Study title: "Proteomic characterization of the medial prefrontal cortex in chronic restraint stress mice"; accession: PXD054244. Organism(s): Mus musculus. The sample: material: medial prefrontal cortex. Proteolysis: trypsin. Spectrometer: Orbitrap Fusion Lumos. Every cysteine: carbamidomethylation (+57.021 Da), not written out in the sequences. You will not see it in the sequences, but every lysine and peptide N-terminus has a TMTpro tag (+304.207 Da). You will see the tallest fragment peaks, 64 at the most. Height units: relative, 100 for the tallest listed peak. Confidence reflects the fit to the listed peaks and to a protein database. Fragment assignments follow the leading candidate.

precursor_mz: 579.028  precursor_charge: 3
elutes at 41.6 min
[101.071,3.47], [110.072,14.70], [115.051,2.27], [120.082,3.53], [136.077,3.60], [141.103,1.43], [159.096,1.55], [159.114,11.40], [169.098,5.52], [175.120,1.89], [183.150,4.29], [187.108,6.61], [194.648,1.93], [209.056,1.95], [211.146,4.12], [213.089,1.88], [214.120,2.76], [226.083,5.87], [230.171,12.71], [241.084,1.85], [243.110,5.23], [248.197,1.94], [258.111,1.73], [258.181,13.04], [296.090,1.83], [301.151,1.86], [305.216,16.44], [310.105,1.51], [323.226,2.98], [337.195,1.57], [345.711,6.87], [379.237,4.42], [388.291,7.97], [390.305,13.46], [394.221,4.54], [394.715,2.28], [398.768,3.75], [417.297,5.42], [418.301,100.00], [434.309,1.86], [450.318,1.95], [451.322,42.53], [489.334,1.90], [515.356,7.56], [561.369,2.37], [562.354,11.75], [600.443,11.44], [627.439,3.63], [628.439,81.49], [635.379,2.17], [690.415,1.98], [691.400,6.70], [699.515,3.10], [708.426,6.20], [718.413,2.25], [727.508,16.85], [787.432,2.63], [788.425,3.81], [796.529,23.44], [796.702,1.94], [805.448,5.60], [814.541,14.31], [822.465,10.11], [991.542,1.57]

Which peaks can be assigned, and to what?
451.322 is y1 +K, 708.426 is y3 +QE, 822.465 is y4 +N, 418.301 is b1 +L, 515.356 is b2 +P, 628.439 is b3 +L, 727.508 is b4 +V, 814.541 is b5 +S, 562.354 is y2-H2O, 690.415 is y3-H2O, 691.400 is y3-NH3, 345.711 is y3-H2O++, 805.448 is y4-NH3, 991.542 is y6-NH3, 796.529 is b5-H2O, 390.305 is a1, 600.443 is a3, 699.515 is a4, 159.114 is int. VS-CO, 169.098 is int. VS-H2O, 183.150 is int. PL-CO, 187.108 is int. VS, 211.146 is int. PL, 214.120 is int. VN, 243.110 is int. NQ, 258.111 is int. QE, 301.151 is int. SVN, 101.071 is immonium Q, 305.216 is intact tag

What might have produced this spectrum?
LPLVSVNQEK
Probability: 99%

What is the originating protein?
Calcium-activated potassium channel subunit alpha-1 (Kcnma1, Q08460), residues 957 to 966.